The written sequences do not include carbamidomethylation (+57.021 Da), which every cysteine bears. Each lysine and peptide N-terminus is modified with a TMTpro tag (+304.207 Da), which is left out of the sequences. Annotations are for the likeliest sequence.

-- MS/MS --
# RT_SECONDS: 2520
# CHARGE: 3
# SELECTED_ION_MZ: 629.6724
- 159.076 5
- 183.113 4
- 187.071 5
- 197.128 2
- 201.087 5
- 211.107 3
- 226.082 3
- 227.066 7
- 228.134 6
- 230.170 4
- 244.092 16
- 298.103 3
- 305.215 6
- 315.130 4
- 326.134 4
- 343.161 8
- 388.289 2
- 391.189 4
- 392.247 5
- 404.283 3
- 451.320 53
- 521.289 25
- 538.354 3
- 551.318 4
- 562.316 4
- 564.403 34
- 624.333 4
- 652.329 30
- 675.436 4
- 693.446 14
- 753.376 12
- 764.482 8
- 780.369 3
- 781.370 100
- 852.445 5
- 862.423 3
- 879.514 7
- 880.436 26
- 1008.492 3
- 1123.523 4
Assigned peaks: internal DA-CO = 159.076, internal DA = 187.071, internal AE = 201.087, internal VQ = 228.134, internal QD = 244.092, intact tag = 305.215, internal QDA = 315.130, internal VQD = 343.161, b1 = 392.247, y1 = 451.320, b2 = 521.289, y2 = 564.403, a3 = 624.333, b3 = 652.329, y3-H2O = 675.436, y3 = 693.446, a4 = 753.376, y4 = 764.482, b4 = 781.370, a5 = 852.445, b5-H2O = 862.423, y5 = 879.514, b5 = 880.436, b6 = 1008.492, b7 = 1123.523
Candidates, best first:
1. SEMEVQDAELK, probability 0.99
Modifications: only the fixed ones
Cleavages seen: 10 of 10
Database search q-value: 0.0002
Source protein: Proliferation-associated protein 2G4 (PA2G4, Q9UQ80)
Species: Homo sapiens
Precursor neutral mass: 1885.995 Da
Order not shown by the fragments: none

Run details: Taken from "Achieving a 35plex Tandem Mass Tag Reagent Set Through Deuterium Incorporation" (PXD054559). Taxon: Homo sapiens. Protease used: trypsin. Fragmented using HCD.